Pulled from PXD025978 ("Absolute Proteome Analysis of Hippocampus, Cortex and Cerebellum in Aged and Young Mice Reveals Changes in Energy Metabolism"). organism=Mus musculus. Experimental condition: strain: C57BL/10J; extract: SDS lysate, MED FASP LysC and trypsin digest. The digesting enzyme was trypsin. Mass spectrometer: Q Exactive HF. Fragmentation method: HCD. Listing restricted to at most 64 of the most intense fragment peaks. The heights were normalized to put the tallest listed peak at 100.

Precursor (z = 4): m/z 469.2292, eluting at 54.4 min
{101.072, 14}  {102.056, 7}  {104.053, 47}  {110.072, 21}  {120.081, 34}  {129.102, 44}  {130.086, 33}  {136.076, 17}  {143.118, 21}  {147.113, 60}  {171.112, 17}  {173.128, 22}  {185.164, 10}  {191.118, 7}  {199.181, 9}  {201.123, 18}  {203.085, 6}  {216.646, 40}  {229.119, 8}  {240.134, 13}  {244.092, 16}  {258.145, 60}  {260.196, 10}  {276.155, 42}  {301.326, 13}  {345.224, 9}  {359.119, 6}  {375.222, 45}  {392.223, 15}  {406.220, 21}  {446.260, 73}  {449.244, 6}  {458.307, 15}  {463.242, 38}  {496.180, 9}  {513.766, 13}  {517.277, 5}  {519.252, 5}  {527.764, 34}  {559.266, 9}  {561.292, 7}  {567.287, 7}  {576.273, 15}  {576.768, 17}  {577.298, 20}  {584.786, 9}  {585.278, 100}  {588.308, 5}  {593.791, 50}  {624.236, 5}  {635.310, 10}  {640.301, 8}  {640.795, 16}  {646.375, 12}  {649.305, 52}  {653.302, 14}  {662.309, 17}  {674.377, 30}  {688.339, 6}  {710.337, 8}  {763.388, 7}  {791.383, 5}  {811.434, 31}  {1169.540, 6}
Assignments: 585.28 [b9++]; 446.26 [y4]; 147.11 [y1]; 258.15 [y2-H2O]; 649.31 [b10++]; 104.05 [Imm-M]; 375.22 [y3]; 129.10 [y1-H2O]; 276.16 [y2]; 463.24 [b7++]; 120.08 [Imm-F]; 527.76 [b8++]; 130.09 [y1-NH3]; 811.43 [b6]; 674.38 [b5]; 110.07 [Imm-H]; 406.22 [b6++]; 143.12 [int AV-CO]; 577.30 [y5]; 201.12 [int VE-CO]; 576.77 [b9-NH3++]; 171.11 [int AV]; 244.09 [int NE]; 640.80 [b10-NH3++]; 576.27 [b9-H2O++]; 101.07 [Imm-Q]; 496.18 [int HNED]; 640.30 [b10-H2O++]; 229.12 [int VE]; 561.29 [b4]; 191.12 [a2]; 102.06 [Imm-E]; 1169.54 [b9]; 203.09 [int MA]; 359.12 [int NED]; 688.34 [y6-NH3]; 519.25 [b8-NH3++]
Likeliest peptide: AFRWLHNEDQMAVEK
P(correct): 99%
Chemical formula: C83H124N24O24S
Mass error: -3.4 ppm
Matched intensity: 74%
Cleavages seen: 11 of 14
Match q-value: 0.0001
From protein: Transaldolase (Taldo1, Q93092)
Position in protein: 293-307
Neutral mass: 1872.888 Da
Stretches of unproven order: A1-W4